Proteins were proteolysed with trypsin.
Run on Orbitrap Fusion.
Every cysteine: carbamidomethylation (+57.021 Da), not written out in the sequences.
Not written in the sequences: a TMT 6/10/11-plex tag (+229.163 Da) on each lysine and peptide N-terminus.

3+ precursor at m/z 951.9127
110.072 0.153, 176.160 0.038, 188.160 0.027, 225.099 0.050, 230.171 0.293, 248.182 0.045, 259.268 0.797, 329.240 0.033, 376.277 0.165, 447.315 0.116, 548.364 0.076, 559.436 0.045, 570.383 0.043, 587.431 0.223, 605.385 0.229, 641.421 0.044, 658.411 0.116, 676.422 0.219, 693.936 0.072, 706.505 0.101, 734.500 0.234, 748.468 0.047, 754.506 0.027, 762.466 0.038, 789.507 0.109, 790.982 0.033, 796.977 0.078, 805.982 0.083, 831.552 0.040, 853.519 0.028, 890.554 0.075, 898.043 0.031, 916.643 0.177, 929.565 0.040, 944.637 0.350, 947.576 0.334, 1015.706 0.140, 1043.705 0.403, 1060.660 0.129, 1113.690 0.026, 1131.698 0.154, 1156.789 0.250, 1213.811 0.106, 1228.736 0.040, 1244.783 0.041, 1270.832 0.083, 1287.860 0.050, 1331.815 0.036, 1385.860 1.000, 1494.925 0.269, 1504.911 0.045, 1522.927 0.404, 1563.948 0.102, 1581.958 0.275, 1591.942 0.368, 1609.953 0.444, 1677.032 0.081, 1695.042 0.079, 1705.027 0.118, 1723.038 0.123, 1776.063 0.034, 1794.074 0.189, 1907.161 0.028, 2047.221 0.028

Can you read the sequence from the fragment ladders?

Neutral mass 2852.716 Da (precursor m/z 951.9127, 3+).

y-ion series, C-terminus onward, starting at 19.018 (water plus a proton):
y1 376.277: +357.259 = K(+229.16)
y2 447.315: +71.038 = A
y3 548.364: +101.049 = T
y4 605.385: +57.021 = G
y5 676.422: +71.037 = A
y6 789.507: +113.085 = L/I
y7 890.554: +101.047 = T
y8 947.576: +57.022 = G
y9 1060.660: +113.084 = L/I
y10 1131.698: +71.038 = A
y11 1244.783: +113.085 = L/I
y12 1331.815: +87.032 = S
Interval from the last y ion to the full peptide (MH+): 1521.91 = an unresolved gap

The b ions, taken from the N-terminus, build up from a proton (1.007):
b1 587.431: +586.424 = K(+229.16) with the terminal +229.16
b2 734.500: +147.069 = F
b3 831.552: +97.052 = P
b4 944.637: +113.085 = L/I
b5 1043.705: +99.068 = V
b6 1156.789: +113.084 = L/I
b7 1213.811: +57.022 = G
b8 1270.832: +57.021 = G
b9 1385.860: +115.028 = D
b10 1522.927: +137.067 = H
b11 1609.953: +87.026 = S
b12 1723.038: +113.085 = L/I
b13 1794.074: +71.036 = A
b14 1907.161: +113.087 = L/I

The matched peptide reads KFPLVLGGDHSIAIGTLAGTAK and has a calculated mass of 2852.710 Da. Caveat: nothing in these steps tells L from I.

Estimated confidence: almost certain
Explained peaks:
  110.07 immonium H
  225.10 int. HS
  230.17 whole tag
  376.28 y1
  447.32 y2
  548.36 y3
  559.44 a1
  570.38 b6-NH3 2+
  587.43 b1
  605.39 y4
  658.41 y5-H2O
  676.42 y5
  706.51 a2
  734.50 b2
  789.51 y6
  831.55 b3
  890.55 y7
  916.64 a4
  929.57 y8-H2O
  944.64 b4
  947.58 y8
  1015.71 a5
  1043.71 b5
  1060.66 y9
  1113.69 y10-H2O
  1131.70 y10
  1156.79 b6
  1213.81 b7
  1244.78 y11
  1270.83 b8
  1331.82 y12
  1385.86 b9
  1494.93 a10
  1504.91 b10-H2O
  1522.93 b10
  1581.96 a11
  1591.94 b11-H2O
  1609.95 b11
  1695.04 a12
  1705.03 b12-H2O
  1723.04 b12
  1776.06 b13-H2O
  1794.07 b13
  1907.16 b14
  2047.22 b16-H2O